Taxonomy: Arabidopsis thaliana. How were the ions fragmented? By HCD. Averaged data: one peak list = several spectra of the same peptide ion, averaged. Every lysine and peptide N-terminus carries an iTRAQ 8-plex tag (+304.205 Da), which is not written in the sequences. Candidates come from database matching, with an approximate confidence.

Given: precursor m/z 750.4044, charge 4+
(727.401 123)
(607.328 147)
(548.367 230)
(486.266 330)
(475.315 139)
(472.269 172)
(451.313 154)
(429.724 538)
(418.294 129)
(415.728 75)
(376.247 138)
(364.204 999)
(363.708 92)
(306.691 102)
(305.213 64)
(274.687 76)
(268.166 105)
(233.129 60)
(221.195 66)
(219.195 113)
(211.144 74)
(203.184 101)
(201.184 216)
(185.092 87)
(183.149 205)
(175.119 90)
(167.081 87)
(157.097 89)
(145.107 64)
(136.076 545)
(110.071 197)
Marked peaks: [(110.071, "immonium H"), (136.076, "immonium Y"), (157.097, "int(PS-CO)"), (167.081, "int(PS-H2O)"), (183.149, "int(PL-CO)"), (185.092, "int(PS)"), (211.144, "int(PL)"), (268.166, "int(PLG)"), (274.687, "y2²⁺"), (305.213, "tag ion"), (306.691, "b3²⁺"), (364.204, "b4²⁺"), (376.247, "b1"), (429.724, "b5²⁺"), (451.313, "y1"), (475.315, "b2"), (486.266, "b6²⁺"), (548.367, "y2"), (607.328, "b8²⁺"), (727.401, "b4")]
Leading candidate: AVHDMIIEAGAYPSPLGYGGFPK
Confidence: 90%
Molecular formula: C125[13C]14H212N32[15N]2O37S
Theoretical neutral mass: 2997.5884 Da
Backbone bonds with an ion: 9 of 22
Protein: Methionine aminopeptidase 1B, chloroplastic (MAP1B, Q9FV52)
Species: Arabidopsis thaliana
Order not fixed by the main ion series: I7-E8, A9-F21